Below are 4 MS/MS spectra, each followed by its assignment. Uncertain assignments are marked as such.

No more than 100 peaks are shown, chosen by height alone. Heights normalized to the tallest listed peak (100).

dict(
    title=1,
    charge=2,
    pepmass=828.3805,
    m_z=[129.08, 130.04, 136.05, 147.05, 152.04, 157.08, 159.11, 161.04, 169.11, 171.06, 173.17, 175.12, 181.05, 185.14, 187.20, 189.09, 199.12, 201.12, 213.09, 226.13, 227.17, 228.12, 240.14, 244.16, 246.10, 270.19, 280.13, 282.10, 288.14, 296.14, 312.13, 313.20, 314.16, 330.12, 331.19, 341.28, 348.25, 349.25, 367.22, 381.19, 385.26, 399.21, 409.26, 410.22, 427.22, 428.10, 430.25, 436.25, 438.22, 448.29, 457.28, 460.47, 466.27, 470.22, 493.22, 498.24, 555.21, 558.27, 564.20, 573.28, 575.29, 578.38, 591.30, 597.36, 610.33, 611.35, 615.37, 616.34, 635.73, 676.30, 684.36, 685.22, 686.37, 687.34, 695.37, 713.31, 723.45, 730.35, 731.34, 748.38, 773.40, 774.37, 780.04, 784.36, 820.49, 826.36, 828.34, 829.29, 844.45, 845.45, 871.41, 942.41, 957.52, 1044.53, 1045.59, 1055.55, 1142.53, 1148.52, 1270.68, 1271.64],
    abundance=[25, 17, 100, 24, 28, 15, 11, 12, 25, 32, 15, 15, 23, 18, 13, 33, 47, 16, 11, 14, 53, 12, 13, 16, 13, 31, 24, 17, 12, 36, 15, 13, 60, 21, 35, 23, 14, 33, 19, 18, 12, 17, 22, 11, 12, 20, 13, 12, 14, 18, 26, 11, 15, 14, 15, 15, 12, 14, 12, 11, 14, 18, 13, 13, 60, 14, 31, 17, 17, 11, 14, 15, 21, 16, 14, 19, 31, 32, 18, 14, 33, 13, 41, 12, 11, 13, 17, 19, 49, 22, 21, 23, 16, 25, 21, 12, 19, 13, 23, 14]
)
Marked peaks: 844.45 y10-H3PO4, 331.19 y3, 189.09 b2, 773.40 y9-H3PO4, 171.06 b2-H2O, 270.19 b3-H2O, 615.37 y7-H3PO4, 457.28 y5-H3PO4, 129.08 y1-H2O, 1044.53 y12-H3PO4, 147.05 y1, 1270.68 y14-H3PO4, 942.41 y10, 845.45 y10-H3PO4 iso1, 686.37 y8-H3PO4 or a7, 871.41 y9, 713.31 y7, 1142.53 y12, 367.22 b4-H2O, 616.34 y7-H3PO4 iso1, 957.52 y11-H3PO4, 498.24 y4, 558.27 y6-H3PO4, 774.37 y9-H3PO4 iso1, 161.04 a2, 784.36 y8, 385.26 b4, 436.25 y9²⁺, 1055.55 y11, 288.14 b3, 555.21 y5, 573.28 a6
Best candidate: TSVPESIASAGTGS[Phospho]PSK (98%)
Chemical formula: C65H111N18O30P
Monoisotopic mass: 1654.7451 Da

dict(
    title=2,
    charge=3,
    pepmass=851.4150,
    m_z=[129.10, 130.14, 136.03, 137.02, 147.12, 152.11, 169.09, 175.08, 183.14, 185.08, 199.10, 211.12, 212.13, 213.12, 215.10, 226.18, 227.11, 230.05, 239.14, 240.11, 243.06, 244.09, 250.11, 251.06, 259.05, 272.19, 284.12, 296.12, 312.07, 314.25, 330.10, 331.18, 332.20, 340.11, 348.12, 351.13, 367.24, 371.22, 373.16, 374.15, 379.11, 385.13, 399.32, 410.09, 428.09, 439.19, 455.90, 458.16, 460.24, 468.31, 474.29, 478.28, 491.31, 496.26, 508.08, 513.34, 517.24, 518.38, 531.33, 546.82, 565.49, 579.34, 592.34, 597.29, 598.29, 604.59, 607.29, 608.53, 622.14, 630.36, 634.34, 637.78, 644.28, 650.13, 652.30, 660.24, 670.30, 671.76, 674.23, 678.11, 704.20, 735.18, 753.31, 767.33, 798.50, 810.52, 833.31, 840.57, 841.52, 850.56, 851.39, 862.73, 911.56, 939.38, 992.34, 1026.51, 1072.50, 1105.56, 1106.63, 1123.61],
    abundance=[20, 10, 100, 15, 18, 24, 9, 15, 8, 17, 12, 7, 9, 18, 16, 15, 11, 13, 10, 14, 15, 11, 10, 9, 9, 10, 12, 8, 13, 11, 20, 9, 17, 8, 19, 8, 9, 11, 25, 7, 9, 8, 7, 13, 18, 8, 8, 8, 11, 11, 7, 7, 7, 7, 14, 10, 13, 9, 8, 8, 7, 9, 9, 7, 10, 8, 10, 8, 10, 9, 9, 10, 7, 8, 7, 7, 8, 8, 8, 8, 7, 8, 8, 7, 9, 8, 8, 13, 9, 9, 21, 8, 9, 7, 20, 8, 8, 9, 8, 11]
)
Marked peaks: 373.16 y3, 129.10 y1-H2O, 147.12 y1, 215.10 a2, 243.06 b2, 517.24 y5, 840.57 y8, 1123.61 y11, 460.24 y4, 371.22 b3, 841.52 y8 iso1, 630.36 y6, 911.56 y9, 1026.51 y10, 939.38 b8, 374.15 y3 iso1
Best candidate: LEQTPVRDPS[Phospho]PEPDAPLLGSPEK (80%); or LEQT[Phospho]PVRDPSPEPDAPLLGSPEK (15%)
Positional isomers that this scan does not fully resolve.

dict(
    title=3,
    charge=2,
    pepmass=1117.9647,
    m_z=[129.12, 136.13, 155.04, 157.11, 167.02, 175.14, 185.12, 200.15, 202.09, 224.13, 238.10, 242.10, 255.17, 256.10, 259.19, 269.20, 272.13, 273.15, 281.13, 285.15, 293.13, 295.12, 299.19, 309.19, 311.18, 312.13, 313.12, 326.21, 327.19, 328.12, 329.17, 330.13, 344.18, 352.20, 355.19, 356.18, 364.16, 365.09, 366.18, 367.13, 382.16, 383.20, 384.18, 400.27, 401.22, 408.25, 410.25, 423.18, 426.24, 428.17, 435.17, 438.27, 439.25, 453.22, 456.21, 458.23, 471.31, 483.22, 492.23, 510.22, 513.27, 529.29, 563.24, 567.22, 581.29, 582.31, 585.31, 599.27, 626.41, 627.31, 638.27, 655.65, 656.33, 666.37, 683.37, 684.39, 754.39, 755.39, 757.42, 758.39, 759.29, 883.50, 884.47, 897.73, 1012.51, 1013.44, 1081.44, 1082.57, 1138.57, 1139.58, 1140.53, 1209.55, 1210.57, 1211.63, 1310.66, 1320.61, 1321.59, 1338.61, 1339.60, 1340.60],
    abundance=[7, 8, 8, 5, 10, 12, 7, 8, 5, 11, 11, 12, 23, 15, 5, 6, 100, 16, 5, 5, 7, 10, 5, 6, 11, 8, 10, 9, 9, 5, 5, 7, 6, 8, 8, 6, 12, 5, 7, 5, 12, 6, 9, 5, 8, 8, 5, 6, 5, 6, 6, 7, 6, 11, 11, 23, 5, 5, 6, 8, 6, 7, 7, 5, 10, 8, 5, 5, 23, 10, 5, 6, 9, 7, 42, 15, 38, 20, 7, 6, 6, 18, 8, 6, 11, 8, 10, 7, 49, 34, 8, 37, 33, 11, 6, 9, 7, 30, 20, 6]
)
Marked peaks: 272.13 y2, 1138.57 y12-H3PO4, 683.37 y7, 754.39 y8, 1209.55 y13-H3PO4, 1139.58 y12-H3PO4 iso1, 1210.57 y13-H3PO4 iso1, 1338.61 y14-H3PO4, 626.41 y6, 255.17 y2-NH3, 458.23 y4, 755.39 y8 iso1, 1339.60 y14-H3PO4 iso1, 883.50 y9, 684.39 y7 iso1, 175.14 y1, 1012.51 y10, 581.29 b8-H2O, 1081.44 y11-H3PO4, 627.31 y6 iso1, 326.21 b5-H2O, 384.18 y3-NH3, 510.22 b7-H2O, 884.47 y9 iso1, 1013.44 y10 iso1, 401.22 y3, 200.15 b3, 1082.57 y11-H3PO4 iso1, 666.37 y7-NH3, 529.29 y5, 129.12 b2, 269.20 b4-H2O, 423.18 b6-H2O, 344.18 b5, 259.19 a4, 157.11 y1-H2O, 599.27 b8
Best candidate: GAASGPSAAEEAGS[Phospho]EEAGPAGEPR (99%)
Chemical formula: C86H136N27O41P
Monoisotopic mass: 2233.9125 Da

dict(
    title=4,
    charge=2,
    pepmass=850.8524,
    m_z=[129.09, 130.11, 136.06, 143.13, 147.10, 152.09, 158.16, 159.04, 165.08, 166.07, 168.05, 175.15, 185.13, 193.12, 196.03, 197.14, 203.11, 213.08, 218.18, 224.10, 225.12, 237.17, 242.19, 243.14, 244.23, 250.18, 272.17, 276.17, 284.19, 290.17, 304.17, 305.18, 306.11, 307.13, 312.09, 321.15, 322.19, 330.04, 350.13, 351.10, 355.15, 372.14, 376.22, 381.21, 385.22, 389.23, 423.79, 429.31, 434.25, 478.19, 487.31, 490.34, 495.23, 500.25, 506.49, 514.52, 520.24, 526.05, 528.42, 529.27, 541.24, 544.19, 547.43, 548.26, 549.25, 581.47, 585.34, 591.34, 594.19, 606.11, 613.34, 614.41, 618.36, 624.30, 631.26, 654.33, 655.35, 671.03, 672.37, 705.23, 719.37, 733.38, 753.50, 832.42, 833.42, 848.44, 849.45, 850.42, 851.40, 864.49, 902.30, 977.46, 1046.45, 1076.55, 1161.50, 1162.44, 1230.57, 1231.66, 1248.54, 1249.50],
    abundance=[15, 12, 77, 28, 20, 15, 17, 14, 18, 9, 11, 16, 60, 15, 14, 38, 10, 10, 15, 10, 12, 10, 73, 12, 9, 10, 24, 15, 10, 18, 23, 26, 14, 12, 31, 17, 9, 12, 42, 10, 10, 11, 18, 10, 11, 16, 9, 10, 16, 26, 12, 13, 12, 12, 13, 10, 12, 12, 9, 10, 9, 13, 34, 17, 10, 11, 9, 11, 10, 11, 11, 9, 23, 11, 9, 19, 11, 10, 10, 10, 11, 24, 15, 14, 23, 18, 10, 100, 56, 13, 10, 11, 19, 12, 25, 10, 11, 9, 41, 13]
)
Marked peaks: 242.19 b3, 1248.54 y13-H3PO4, 547.43 y6, 143.13 b2, 305.18 y3, 1161.50 y12-H3PO4, 733.38 y8, 618.36 y7, 147.10 y1, 1046.45 y11-H3PO4, 376.22 y4, 848.44 y9, 129.09 y1-H2O, 218.18 y2, 1249.50 y13-H3PO4 iso1, 490.34 y5, 977.46 y10, 529.27 y6-H2O or a6, 849.45 y9 iso1, 355.15 b4, 1162.44 y12-H3PO4 iso1, 224.10 b3-H2O
Best candidate: AAVLSDS[Phospho]EDDAGNASAK (50%); or AAVLS[Phospho]DSEDDAGNASAK (50%)
Positional isomers that this scan does not fully resolve.

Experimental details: This one is from Mus musculus. The data come from Orbitrap Fusion Lumos. MS2 resolution: low (0.5 m/z tolerance).